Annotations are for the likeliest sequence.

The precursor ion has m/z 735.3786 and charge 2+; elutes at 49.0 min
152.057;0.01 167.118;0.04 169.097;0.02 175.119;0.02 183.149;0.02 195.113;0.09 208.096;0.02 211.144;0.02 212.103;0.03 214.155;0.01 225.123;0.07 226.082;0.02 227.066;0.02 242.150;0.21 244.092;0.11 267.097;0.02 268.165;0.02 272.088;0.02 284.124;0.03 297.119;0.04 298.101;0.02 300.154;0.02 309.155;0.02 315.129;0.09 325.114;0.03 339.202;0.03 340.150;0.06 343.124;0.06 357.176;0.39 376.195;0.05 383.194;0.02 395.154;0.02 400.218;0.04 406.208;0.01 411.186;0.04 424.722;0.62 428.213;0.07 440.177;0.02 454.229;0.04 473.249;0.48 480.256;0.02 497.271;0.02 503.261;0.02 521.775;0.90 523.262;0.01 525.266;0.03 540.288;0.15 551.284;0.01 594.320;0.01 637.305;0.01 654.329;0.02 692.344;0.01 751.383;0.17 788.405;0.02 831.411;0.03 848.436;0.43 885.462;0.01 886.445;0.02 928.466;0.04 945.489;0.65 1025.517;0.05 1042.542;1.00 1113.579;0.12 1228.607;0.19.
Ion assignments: 175.119 y1, 540.288 y6, 654.329 y7, 751.383 y8, 376.195 y8++, 848.436 y9, 424.722 y9++, 945.489 y10, 473.249 y10++, 1042.542 y11, 521.775 y11++, 1113.579 y12, 1228.607 y13, 242.150 b2, 357.176 b3, 428.213 b4, 525.266 b5, 523.262 y6-NH3, 637.305 y7-NH3, 831.411 y9-NH3, 928.466 y10-NH3, 1025.517 y11-NH3, 225.123 b2-NH3, 340.150 b3-NH3, 411.186 b4-NH3, 214.155 a2, 400.218 a4, 497.271 a5, 167.118 int. PP-CO, 169.097 int. AP, 195.113 int. PP, 212.103 int. PN, 244.092 int. QD, 284.124 int. DAP, 309.155 int. PPN, 315.129 int. QDA, 406.208 int. PPPN, 503.261 int. PPPPN
Best candidate: LQDAPPPPNPGGGPR
Posterior probability: 0.99
PTMs: none | Elemental formula: C64H100N20O20 | Calculated mass: 1468.7423 Da | Error: +0.3 ppm | Bonds covered: 9 of 14 | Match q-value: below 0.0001 | Source protein: DNA polymerase III subunit gamma/tau (dnaX, Q5LML3) | Protein positions: 385-399 | Precursor neutral mass: 1468.743 Da | Residues whose order the peaks leave open: L1-Q2, P10-P14

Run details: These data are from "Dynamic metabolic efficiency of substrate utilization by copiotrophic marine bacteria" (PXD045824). The study's record names Alteromonas macleodii and Ruegeria pomeroyi DSS-3. Sample conditions: strain: DSS-3; material: cells; medium: glucose + acetate. The protein sample was treated with trypsin for digestion. Instrument used: Orbitrap Fusion.